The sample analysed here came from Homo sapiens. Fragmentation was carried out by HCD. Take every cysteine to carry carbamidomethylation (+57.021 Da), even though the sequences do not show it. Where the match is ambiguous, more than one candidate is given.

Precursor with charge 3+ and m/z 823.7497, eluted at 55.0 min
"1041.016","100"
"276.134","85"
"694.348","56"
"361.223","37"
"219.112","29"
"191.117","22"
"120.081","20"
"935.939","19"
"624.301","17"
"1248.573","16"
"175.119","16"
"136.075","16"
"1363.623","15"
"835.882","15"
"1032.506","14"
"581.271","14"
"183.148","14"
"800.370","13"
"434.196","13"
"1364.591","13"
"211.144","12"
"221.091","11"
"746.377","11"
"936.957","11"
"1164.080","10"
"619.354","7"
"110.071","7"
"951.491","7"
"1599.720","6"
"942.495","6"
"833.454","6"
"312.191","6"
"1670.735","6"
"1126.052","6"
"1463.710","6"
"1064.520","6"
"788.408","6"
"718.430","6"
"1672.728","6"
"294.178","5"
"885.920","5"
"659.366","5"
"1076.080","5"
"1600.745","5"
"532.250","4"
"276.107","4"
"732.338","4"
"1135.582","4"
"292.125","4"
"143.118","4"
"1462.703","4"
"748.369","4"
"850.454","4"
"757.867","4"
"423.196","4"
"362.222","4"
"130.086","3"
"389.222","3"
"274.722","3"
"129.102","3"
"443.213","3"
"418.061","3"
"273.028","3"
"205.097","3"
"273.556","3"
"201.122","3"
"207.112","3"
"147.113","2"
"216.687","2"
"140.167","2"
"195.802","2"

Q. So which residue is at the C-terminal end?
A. R (arginine).

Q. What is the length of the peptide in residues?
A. Peptide length = 23 residues.

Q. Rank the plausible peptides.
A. {"AFGLPITVAHVDGQTHMLFGSDR": "secure"}

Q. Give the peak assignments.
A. imm. H 110.071 | imm. F 120.081 | y1 175.119 | int LP-CO 183.148 | a2 191.117 | int TV 201.122 | int FG 205.097 | int LP 211.144 | b2 219.112 | b3 276.134 | int PIT-H2O 294.178 | int PIT 312.191 | a4 361.223 | b4 389.222 | int AHVD 423.196 | y4 434.196 | y9²⁺ 532.250 | y5 581.271 | int PITVAH 619.354 | y6 694.348 | y14²⁺ 800.370 | y15²⁺ 835.882 | y17²⁺ 935.939 | y19-NH3²⁺ 1032.506 | y19²⁺ 1041.016 | y21²⁺ 1126.052 | y11 1248.573 | y12 1363.623 | y13 1462.703 | y13 isotope 1463.710 | y14 1599.720

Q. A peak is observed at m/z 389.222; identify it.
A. m/z 389.222 is b4: the first 4 residues (AFGL), charge 1+.